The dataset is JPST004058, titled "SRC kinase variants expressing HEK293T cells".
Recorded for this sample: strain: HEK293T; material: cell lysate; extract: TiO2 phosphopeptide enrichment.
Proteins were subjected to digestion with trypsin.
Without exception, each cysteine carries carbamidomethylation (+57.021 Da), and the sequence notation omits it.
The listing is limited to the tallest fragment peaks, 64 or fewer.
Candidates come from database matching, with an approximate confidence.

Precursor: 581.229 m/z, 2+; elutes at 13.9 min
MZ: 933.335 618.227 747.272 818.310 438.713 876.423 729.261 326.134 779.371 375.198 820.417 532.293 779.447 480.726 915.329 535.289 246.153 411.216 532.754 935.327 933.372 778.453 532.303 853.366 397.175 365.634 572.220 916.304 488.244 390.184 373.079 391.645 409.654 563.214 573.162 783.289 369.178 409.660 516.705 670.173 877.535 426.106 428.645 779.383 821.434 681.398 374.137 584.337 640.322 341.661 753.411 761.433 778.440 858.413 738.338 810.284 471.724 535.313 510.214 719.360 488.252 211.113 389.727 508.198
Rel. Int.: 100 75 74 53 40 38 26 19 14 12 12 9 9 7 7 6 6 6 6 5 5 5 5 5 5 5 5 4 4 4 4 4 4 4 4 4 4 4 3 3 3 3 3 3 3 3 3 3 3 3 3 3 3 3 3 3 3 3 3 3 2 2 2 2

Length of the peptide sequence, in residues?
9 amino acid residues.

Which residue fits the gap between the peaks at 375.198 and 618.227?
Here the gap is 243.029, a match for tyrosine (Y) with phosphorylation with its residue mass of 243.030.

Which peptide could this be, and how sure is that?
EVDAEY[Phospho]EAR - 99%

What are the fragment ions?
ion	m/z
y2	246.153
b3-H2O	326.134
int(EY[Phospho])	373.079
y5²⁺	374.137
y3	375.198
b4-H2O	397.175
y6²⁺	409.660
y8-NH3²⁺	508.198
y8²⁺	516.705
prec-H2O²⁺	572.220
int(AEY[Phospho]E)	573.162
y4	618.227
y5-H2O	729.261
y5	747.272
y6	818.310
y7-H2O	915.329
b7	916.304
y7	933.335

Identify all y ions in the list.
y2, y3, y4, y5, y6, y7 and y8.

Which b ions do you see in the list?
b7.

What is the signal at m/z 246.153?
The peak at m/z 246.153 belongs to y2, i.e. the last 2 residues (AR), charge 1+.